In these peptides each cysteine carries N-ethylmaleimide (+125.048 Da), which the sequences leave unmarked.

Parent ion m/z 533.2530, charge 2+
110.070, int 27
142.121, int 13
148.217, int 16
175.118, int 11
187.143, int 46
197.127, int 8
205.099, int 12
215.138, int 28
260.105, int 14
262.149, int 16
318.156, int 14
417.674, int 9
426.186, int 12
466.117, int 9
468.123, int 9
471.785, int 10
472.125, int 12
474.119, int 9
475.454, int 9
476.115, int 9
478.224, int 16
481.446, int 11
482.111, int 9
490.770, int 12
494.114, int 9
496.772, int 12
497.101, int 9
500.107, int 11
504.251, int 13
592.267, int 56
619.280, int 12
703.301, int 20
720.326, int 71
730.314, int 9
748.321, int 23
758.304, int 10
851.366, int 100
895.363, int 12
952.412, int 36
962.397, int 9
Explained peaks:
175.12  y1 +R
262.15  y2 +S
478.22  y4 +SE
592.27  y5 +N
720.33  y6 +Q
851.37  y7 +M
426.19  y7^2
952.41  y8 +T
215.14  b2 +LT
703.30  y6-17
417.67  y7-17^2
197.13  b2-18
187.14  a2
260.11  int MQ
Possible identities:
1. LTMQNSESR - 99%
PTMs: none; Precursor mass error: -0.6 ppm; Matched intensity: 59%; Bonds covered: 7 of 8; Residues whose order the peaks leave open: S6-E7

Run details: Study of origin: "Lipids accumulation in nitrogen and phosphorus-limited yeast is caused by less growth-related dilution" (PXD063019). The study's record names Yarrowia lipolytica and Rhodotorula toruloides. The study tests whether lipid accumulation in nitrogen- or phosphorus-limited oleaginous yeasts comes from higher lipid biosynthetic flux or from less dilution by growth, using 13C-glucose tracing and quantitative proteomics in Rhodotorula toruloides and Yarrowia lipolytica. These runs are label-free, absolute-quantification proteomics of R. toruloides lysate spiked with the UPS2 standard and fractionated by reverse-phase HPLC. Sample conditions: strain: IFO0880; material: cells; method: label-free data-dependent acquisition, Orbitrap Fusion Lumos. Protease for the digest: trypsin. Frag. method: HCD.